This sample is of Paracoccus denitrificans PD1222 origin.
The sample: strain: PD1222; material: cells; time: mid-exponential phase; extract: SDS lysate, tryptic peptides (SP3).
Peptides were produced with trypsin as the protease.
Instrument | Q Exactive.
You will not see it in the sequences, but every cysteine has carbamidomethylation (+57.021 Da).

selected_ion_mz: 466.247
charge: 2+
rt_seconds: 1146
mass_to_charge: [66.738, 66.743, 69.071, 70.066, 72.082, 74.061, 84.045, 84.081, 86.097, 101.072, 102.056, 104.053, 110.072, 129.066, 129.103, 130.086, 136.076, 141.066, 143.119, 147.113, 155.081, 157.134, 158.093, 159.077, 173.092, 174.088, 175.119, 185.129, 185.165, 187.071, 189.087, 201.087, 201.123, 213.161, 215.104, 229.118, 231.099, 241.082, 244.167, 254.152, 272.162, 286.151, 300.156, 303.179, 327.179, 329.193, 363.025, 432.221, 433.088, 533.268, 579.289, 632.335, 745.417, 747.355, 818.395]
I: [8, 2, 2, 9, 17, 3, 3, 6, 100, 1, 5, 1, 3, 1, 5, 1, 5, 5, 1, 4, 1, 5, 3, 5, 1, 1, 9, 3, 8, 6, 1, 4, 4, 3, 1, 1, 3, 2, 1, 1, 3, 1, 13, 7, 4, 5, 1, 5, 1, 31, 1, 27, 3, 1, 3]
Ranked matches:
- ADIVTEGAR	very strong
Modified residues: none; Backbone bonds with an ion: 6 of 8; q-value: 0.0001; Organism: Paracoccus denitrificans; Precursor neutral mass: 930.479 Da
Fragment matches: 86.10 is imm L/I; 533.27 is y5; 632.34 is y6; 72.08 is imm V; 300.16 is b3; 175.12 is y1; 185.17 is int IV-28; 303.18 is y3; 187.07 is b2; 432.22 is y4; 102.06 is imm E; 159.08 is a2; 201.12 is int VT; 158.09 is y1-17; 84.05 is imm E-18; 213.16 is int IV; 272.16 is a3; 231.10 is int TE; 745.42 is y7; 74.06 is imm T; 229.12 is int DI; 286.15 is y3-17; 129.07 is int GA; 101.07 is int GA-28